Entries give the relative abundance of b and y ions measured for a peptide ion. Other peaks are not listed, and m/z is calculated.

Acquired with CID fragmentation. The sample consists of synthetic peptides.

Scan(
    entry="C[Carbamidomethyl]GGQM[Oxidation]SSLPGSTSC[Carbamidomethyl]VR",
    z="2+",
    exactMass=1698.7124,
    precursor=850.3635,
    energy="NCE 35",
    moz=[403.14, 434.22, 488.75, 521.25, 550.17, 575.78, 622.30, 637.21, 709.33, 713.33, 724.24, 741.84, 766.35, 770.35, 837.32, 863.40, 976.49, 1063.52, 1078.43, 1150.55, 1179.48, 1297.59, 1525.61],
    intensity=[2, 1, 1, 4, 2, 2, 5, 1, 3, 1, 3, 3, 3, 1, 21, 100, 10, 6, 2, 6, 2, 3, 2],
    annotation=["b4", "y3", "y9(2+)", "y4", "b5", "y11(2+)", "y5", "b6", "y6", "y13(2+)", "b7", "y14(2+)", "y7", "y15(2+)", "b8", "y8", "y9", "y10", "b11", "y11", "b12", "y12", "b15"]
)

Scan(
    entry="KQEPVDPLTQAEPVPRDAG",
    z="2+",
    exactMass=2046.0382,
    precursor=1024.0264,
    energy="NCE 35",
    moz=[386.20, 515.26, 568.80, 582.32, 697.35, 711.38, 831.43, 840.42, 893.48, 895.95, 907.49, 911.46, 950.99, 959.98, 986.51, 1008.54, 1039.52, 1136.59, 1140.56, 1207.63, 1336.67, 1350.70, 1465.73, 1532.80, 1661.85, 1790.89],
    intensity=[4, 12, 2, 2, 64, 26, 5, 4, 2, 1, 2, 5, 18, 5, 3, 2, 3, 1, 6, 2, 10, 100, 5, 6, 12, 3],
    annotation=["b3", "y5", "b10(2+)", "b5", "b6", "y7", "y16(2+)", "y8", "b16(2+)", "y17(2+)", "b8", "y9", "b17(2+)", "y18(2+)", "b18(2+)", "b9", "y10", "b10", "y11", "b11", "b12", "y13", "y14", "b14", "y16", "y17"]
)

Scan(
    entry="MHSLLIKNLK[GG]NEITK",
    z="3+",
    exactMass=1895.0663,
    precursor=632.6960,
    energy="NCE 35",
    moz=[235.12, 248.16, 269.11, 348.20, 356.14, 361.24, 412.25, 423.74, 469.22, 480.28, 490.29, 525.81, 537.30, 582.31, 601.35, 604.33, 646.88, 657.89, 695.39, 703.90, 714.43, 768.42, 770.97, 814.49, 823.49, 824.96, 846.47, 875.49, 883.02, 937.53, 959.55, 1050.61, 1073.59, 1201.69],
    intensity=[2, 3, 31, 2, 5, 3, 3, 1, 3, 3, 2, 3, 10, 6, 15, 18, 2, 10, 9, 2, 15, 3, 60, 100, 3, 4, 13, 10, 12, 1, 4, 1, 6, 1],
    annotation=["b4(2+)", "y2", "b2", "b6(2+)", "b3", "y3", "b7(2+)", "y6(2+)", "b4", "y7(2+)", "y4", "b9(2+)", "y8(2+)", "b5", "y9(2+)", "y5", "b10(2+)", "y10(2+)", "b6", "b11(2+)", "y11(2+)", "b12(2+)", "y12(2+)", "y13(2+)", "b7", "b13(2+)", "y6", "b14(2+)", "y14(2+)", "b8", "y7", "b9", "y8", "y9"]
)

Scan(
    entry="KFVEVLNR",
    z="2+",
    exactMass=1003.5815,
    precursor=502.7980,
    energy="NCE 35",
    moz=[175.12, 276.17, 289.16, 302.18, 375.24, 402.25, 415.74, 438.75, 603.35, 630.36, 716.43, 729.43, 830.48, 876.49],
    intensity=[11, 14, 7, 1, 11, 18, 5, 2, 7, 45, 10, 82, 9, 100],
    annotation=["y1", "b2", "y2", "b5(2+)", "b3", "y3", "b7(2+)", "y7(2+)", "b5", "y5", "b6", "y6", "b7", "y7"]
)

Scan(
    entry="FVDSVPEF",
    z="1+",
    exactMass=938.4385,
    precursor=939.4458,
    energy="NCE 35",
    moz=[362.17, 392.18, 449.20, 491.25, 548.27, 578.28, 645.32, 693.31, 774.37, 792.38],
    intensity=[3, 71, 12, 2, 38, 2, 9, 20, 100, 48],
    annotation=["b3", "y3", "b4", "y4", "b5", "y5", "b6", "y6", "b7", "y7"]
)

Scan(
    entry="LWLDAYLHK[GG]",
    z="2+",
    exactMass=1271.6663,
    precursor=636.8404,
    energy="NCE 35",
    moz=[261.16, 300.17, 398.21, 413.25, 487.26, 506.77, 511.30, 528.28, 580.30, 599.32, 674.36, 745.40, 762.38, 860.43, 875.47, 973.51, 1012.53, 1159.59],
    intensity=[9, 54, 15, 10, 7, 1, 15, 8, 28, 13, 23, 18, 7, 56, 7, 100, 10, 2],
    annotation=["y1", "b2", "y2", "b3", "y7(2+)", "b8(2+)", "y3", "b4", "y8(2+)", "b5", "y4", "y5", "b6", "y6", "b7", "y7", "b8", "y8"]
)

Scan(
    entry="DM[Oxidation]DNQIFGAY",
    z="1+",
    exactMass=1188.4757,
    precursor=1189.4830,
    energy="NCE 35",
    moz=[378.10, 492.14, 570.29, 620.20, 698.35, 733.28, 812.39, 880.35, 927.42, 937.37, 1008.41],
    intensity=[1, 2, 1, 12, 7, 34, 2, 38, 8, 12, 100],
    annotation=["b3", "b4", "y5", "b5", "y6", "b6", "y7", "b7", "y8", "b8", "b9"]
)

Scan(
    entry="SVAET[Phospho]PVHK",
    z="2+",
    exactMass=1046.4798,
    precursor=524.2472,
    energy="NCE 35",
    moz=[187.11, 258.14, 284.17, 383.24, 387.19, 395.68, 431.20, 451.19, 480.29, 568.20, 661.31, 764.32, 790.35, 861.39, 901.38],
    intensity=[14, 5, 5, 1, 4, 2, 100, 2, 29, 2, 12, 3, 11, 59, 6],
    annotation=["b2", "b3", "y2", "y3", "b4", "y6(2+)", "y7(2+)", "b8(2+)", "y4", "b5", "y5", "b7", "y6", "y7", "b8"]
)

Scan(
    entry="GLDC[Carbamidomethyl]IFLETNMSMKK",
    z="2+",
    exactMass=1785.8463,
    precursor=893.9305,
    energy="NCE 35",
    moz=[275.21, 286.14, 406.25, 420.21, 446.17, 484.73, 493.28, 541.27, 559.25, 614.81, 624.32, 671.35, 706.32, 738.36, 751.36, 808.88, 819.41, 820.88, 839.41, 865.42, 948.45, 968.45, 1049.50, 1081.54, 1163.54, 1228.61, 1294.58, 1341.69, 1381.61, 1501.72, 1512.65, 1616.75, 1640.75],
    intensity=[4, 2, 7, 2, 7, 3, 11, 4, 16, 9, 7, 7, 31, 21, 41, 24, 100, 30, 60, 32, 9, 57, 7, 56, 4, 92, 7, 16, 4, 3, 6, 2, 7],
    annotation=["y2", "b3", "y3", "y7(2+)", "b4", "y8(2+)", "y4", "y9(2+)", "b5", "y10(2+)", "y5", "y11(2+)", "b6", "y6", "y12(2+)", "y13(2+)", "b7", "b14(2+)", "y7", "y14(2+)", "b8", "y8", "b9", "y9", "b10", "y10", "b11", "y11", "b12", "y12", "b13", "y13", "b14"]
)

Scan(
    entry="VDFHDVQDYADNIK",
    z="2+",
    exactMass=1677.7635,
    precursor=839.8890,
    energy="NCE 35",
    moz=[374.24, 489.27, 499.23, 560.30, 595.76, 614.26, 653.27, 659.31, 710.29, 713.33, 723.37, 732.84, 766.84, 790.35, 956.41, 966.45, 1065.52, 1119.47, 1180.55, 1190.51, 1305.54, 1317.61, 1419.58, 1532.67],
    intensity=[8, 4, 9, 7, 2, 15, 2, 29, 4, 17, 26, 100, 4, 7, 14, 17, 18, 6, 31, 6, 9, 2, 4, 5],
    annotation=["y3", "y4", "b4", "y5", "b10(2+)", "b5", "b11(2+)", "y11(2+)", "b12(2+)", "b6", "y6", "y12(2+)", "b13(2+)", "y13(2+)", "b8", "y8", "y9", "b9", "y10", "b10", "b11", "y11", "b12", "b13"]
)

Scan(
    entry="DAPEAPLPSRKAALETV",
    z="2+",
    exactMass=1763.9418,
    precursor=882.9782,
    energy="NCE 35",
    moz=[413.17, 484.20, 532.30, 536.31, 581.26, 603.33, 617.33, 641.38, 652.85, 676.90, 694.34, 709.39, 731.43, 741.42, 773.91, 789.95, 791.39, 824.44, 825.46, 974.56, 1034.53, 1071.62, 1162.62, 1184.70, 1233.66, 1281.75, 1304.70, 1352.79, 1417.78, 1546.82],
    intensity=[4, 13, 2, 2, 2, 1, 1, 15, 2, 27, 5, 6, 9, 2, 9, 68, 2, 13, 100, 1, 2, 34, 7, 2, 6, 49, 6, 4, 2, 1],
    annotation=["b4", "b5", "y5", "y10(2+)", "b6", "y6", "b12(2+)", "y12(2+)", "b13(2+)", "y13(2+)", "b7", "b14(2+)", "y7", "y14(2+)", "b15(2+)", "y15(2+)", "b8", "b16(2+)", "y16(2+)", "y9", "b10", "y10", "b11", "y11", "b12", "y12", "b13", "y13", "b14", "b15"]
)

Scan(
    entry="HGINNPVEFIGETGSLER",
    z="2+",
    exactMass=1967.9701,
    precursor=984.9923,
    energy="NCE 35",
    moz=[304.16, 308.17, 417.25, 422.21, 504.28, 536.26, 561.30, 619.31, 633.31, 662.35, 704.85, 717.37, 732.38, 733.36, 774.39, 791.39, 831.41, 833.42, 848.41, 861.42, 887.95, 916.46, 961.49, 1008.49, 1108.56, 1121.57, 1178.60, 1237.61, 1307.64, 1336.67, 1408.69, 1433.73, 1465.71, 1547.77, 1552.74, 1661.81, 1665.82, 1774.90, 1794.87, 1831.92],
    intensity=[1, 4, 2, 9, 4, 28, 10, 4, 3, 31, 4, 4, 14, 3, 2, 13, 4, 2, 94, 28, 1, 11, 37, 16, 62, 42, 6, 38, 23, 10, 6, 100, 1, 17, 4, 23, 2, 11, 7, 4],
    annotation=["y2", "b3", "y3", "b4", "y4", "b5", "y5", "y11(2+)", "b6", "y6", "b13(2+)", "y13(2+)", "b7", "b14(2+)", "y14(2+)", "y7", "y15(2+)", "b16(2+)", "y8", "b8", "y16(2+)", "y17(2+)", "y9", "b9", "y10", "b10", "b11", "y11", "b12", "y12", "b13", "y13", "b14", "y14", "b15", "y15", "b16", "y16", "b17", "y17"]
)